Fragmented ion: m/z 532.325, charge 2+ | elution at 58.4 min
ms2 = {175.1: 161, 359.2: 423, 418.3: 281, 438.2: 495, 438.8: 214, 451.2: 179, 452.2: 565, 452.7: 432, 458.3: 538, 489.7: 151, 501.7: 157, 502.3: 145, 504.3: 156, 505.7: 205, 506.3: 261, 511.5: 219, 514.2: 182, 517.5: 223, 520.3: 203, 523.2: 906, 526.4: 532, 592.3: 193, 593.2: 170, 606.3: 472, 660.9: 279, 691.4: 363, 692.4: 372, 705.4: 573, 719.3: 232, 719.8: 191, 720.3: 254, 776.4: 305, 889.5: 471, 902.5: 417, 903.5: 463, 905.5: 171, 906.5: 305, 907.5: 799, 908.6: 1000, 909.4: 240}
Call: [+304.2071]-VSDVLAR (very likely)
Mods: a TMTpro tag on the N-terminus | Chemical formula: C40[13C]7H83N11[15N]2O14 | Monoisotopic mass: 1062.6358 Da | Share of listed intensity explained: 25% | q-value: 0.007 | Protein: Methyltransferase, putative (KY5_0156c, A0A291Q106) | Position in protein: 270-276 | Protein's organism: Streptomyces formicae | Order not shown by the fragments: V1-D3, L5-A6
Identified fragments:
175.1,y1 +R
359.2,y3 +LA
458.3,y4 +V
606.3,b3 +[+304.2071]-VSD
705.4,b4 +V
889.5,b6 +LA
523.2,parent-H2O++

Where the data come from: Derived from Streptomyces formicae. Sample details: material: whole-cell biomass; medium: SFM agar; time: 5 days growth. Protein cleavage by trypsin. Spectra were recorded on Orbitrap Eclipse using CID fragmentation. MS2 resolution: low (0.5 m/z tolerance).